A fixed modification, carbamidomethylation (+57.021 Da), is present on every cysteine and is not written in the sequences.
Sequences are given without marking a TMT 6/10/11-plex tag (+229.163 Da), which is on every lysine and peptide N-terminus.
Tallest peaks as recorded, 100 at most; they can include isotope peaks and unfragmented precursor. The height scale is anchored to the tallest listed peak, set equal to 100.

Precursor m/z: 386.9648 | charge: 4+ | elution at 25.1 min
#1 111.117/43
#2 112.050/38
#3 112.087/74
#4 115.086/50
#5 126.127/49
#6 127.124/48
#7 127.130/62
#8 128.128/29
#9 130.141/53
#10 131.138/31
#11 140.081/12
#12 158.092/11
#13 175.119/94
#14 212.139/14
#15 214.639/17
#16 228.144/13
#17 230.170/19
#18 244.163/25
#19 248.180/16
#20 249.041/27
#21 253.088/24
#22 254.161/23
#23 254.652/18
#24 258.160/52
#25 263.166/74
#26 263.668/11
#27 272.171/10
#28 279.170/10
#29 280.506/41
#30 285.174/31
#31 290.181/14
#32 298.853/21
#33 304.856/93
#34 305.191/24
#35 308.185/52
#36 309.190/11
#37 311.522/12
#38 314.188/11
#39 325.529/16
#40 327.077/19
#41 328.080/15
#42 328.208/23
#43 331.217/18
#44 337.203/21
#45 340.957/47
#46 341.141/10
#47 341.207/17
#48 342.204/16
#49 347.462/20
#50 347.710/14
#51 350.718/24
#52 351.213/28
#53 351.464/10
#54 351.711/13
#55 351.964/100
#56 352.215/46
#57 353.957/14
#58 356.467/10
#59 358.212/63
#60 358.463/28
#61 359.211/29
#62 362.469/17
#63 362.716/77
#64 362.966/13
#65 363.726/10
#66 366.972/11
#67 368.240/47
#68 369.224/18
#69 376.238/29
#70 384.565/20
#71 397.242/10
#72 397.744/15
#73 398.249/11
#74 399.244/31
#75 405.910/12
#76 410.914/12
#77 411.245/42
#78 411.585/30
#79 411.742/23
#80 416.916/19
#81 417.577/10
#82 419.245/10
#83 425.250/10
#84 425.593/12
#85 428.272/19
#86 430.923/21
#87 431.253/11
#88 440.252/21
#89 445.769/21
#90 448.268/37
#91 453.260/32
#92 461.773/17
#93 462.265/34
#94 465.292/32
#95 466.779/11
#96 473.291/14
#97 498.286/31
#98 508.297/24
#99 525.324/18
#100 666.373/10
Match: ERPART(+79.97)PPRR (very strong)
Calculated mass: 1543.8299 Da | Matched intensity: 35% | Cleavages seen: 7 of 9 | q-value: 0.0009 | Protein: Zinc finger CCCH domain-containing protein 18 (ZC3H18, Q86VM9) | Protein positions: 672-681 | Organism: Homo sapiens
Marked peaks: y1 175.119, y4 2+ 263.166, immonium R-NH3 112.087, reporter 127.130, reporter 130.141, b2 2+ 258.160, reporter 126.127, reporter 127.124, y3-NH3 411.245, b5 3+ 280.506, b2-NH3 498.286, reporter 131.138, reporter 128.128, internal PPR 351.213, y4-NH3 508.297, b5-NH3 2+ 411.742, intact tag 230.170, y3 428.272, y4 525.324, y2 331.217, y4-NH3 2+ 254.652, b6-H3PO4 2+ 461.773, p-H3PO4 4+ 362.469, y3 2+ 214.639, b4 2+ 342.204, y1-NH3 158.092, y8-H3PO4 2+ 466.779, y4 2+ 13C 263.668, b4-NH3 666.373

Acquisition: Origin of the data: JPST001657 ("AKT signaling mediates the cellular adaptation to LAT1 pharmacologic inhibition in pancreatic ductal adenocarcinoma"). Species of origin: Homo sapiens. Proteolysis was carried out with trypsin. Mass spectrometer used: Q Exactive.